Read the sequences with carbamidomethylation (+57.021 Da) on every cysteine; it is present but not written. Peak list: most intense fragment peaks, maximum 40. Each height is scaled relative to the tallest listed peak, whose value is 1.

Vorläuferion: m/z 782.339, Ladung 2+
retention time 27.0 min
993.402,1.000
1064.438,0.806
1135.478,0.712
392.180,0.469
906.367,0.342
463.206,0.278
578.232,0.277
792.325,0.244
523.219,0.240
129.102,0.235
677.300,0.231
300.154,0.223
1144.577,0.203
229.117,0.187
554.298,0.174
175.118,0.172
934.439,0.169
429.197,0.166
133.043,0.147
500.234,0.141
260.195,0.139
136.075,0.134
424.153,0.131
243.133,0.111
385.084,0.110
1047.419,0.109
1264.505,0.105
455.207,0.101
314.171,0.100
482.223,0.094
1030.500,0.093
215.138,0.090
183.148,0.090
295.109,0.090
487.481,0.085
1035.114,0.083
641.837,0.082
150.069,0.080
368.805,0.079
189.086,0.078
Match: ADLEAASNDVDCQR, 0.99
PTMs: only the fixed ones
Chemical formula: C60H98N20O27S
Theoretical neutral mass: 1562.6631 Da
Explained intensity: 66%
Backbone bonds with an ion: 10 of 13
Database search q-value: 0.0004
Specificity: one end was not made by the enzyme
Marked peaks: 175.12 (y1), 463.21 (y3), 578.23 (y4), 677.30 (y5), 792.33 (y6), 906.37 (y7), 993.40 (y8), 1064.44 (y9), 1135.48 (y10), 1264.51 (y11), 300.15 (b3), 429.20 (b4), 500.23 (b5), 1047.42 (y9-NH3), 482.22 (b5-H2O), 215.14 (LE-CO internal), 229.12 (DL internal), 243.13 (LE internal), 314.17 (LEA internal), 133.04 (imm(C(cam)))

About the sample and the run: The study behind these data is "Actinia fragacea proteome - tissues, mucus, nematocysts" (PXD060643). Derived from Actinia fragacea. Sample details: material: nematocysts; extract: SDT buffer protein extract, trypsin digest. For digestion, trypsin was used. Instrument | Q Exactive HF.